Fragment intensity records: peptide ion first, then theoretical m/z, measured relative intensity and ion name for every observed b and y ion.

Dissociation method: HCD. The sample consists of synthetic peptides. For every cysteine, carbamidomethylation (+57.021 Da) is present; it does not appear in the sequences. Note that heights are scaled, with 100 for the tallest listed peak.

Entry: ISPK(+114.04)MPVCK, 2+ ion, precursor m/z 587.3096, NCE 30
147.113 4 y1
201.123 6 b2
307.143 8 y2
438.725 2 y6^2
487.252 100 y7^2
503.265 10 y4
530.768 13 y8^2
634.305 8 y5
876.443 3 y6
973.496 16 y7
1060.528 2 y8

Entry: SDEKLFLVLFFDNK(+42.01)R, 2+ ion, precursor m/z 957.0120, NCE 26
175.119 10 y1
332.109 9 b3
460.204 17 b4
573.288 33 b5
574.294 15 y4
720.356 45 b6
721.363 42 y5
833.440 33 b7
855.983 13 y13^2
868.431 82 y6
932.509 43 b8
981.515 92 y7
1045.593 29 b9
1080.584 80 y8
1193.668 68 y9
1340.736 100 y10
1453.820 34 y11
1454.757 13 b12

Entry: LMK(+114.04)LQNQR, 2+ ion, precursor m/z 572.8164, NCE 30
175.119 28 y1
245.132 12 b2
303.178 7 y2
417.220 28 y3
450.754 48 y6^2
487.270 42 b3
516.274 67 y7^2
545.279 68 y4
600.354 10 b4
658.363 100 y5
728.412 9 b5
900.501 79 y6
1031.542 10 y7

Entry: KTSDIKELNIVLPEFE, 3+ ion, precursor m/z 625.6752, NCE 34
148.060 100 y1
230.150 3 b2
295.129 96 y2
317.182 2 b3
432.209 8 b4
458.261 2 b8^2
515.282 7 b9^2
521.224 16 y4
545.293 20 b5
571.824 32 b10^2
621.359 31 b11^2
634.308 3 y5
673.388 4 b6
677.901 25 b12^2
726.427 4 b13^2
790.948 5 b14^2
802.430 4 b7
915.515 7 b8
1029.557 7 b9
1142.642 7 b10
1241.710 11 b11
1354.794 7 b12

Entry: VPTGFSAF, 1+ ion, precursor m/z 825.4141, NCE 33
166.086 17 y1
197.128 45 b2
237.123 10 y2
298.176 24 b3
324.155 12 y3
355.198 43 b4
471.224 7 y4
502.266 50 b5
589.298 27 b6
629.293 5 y6
660.335 26 b7
726.346 100 y7